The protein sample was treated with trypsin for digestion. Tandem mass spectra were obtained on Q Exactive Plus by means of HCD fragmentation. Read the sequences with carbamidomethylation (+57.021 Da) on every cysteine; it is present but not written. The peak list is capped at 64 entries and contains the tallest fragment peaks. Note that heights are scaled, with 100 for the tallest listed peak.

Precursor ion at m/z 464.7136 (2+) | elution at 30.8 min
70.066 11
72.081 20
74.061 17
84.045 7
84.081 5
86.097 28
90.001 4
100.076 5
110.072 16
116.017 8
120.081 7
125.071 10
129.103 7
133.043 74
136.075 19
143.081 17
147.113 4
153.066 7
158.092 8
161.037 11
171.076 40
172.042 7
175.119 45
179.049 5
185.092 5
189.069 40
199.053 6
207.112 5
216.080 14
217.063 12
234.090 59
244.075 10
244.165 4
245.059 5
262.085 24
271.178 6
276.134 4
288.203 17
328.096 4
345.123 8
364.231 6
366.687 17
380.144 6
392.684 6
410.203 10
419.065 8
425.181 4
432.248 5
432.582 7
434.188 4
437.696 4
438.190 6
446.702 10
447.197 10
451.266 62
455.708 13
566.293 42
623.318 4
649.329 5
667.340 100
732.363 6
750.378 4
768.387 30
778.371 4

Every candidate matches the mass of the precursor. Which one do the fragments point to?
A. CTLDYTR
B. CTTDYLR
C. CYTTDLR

Candidate B, CTTDYLR. b and y ion matches: 4 for A, 7 for B and 3 for C.

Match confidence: secure, 99%
Assignments: y5 at 667.340 | a1 at 133.043 | y3 at 451.266 | a2 at 234.090 | y1 at 175.119 | y4 at 566.293 | y6 at 768.387 | immonium L/I at 86.097 | b2 at 262.085 | immonium Y at 136.075 | y2 at 288.203 | immonium T at 74.061 | p-18(2+) at 455.708 | b2-18 at 244.075 | b3-18 at 345.123 | y1-17 at 158.092 | y2-17 at 271.178 | internal TDY at 380.144 | y5-18 at 649.329 | y6-18 at 750.378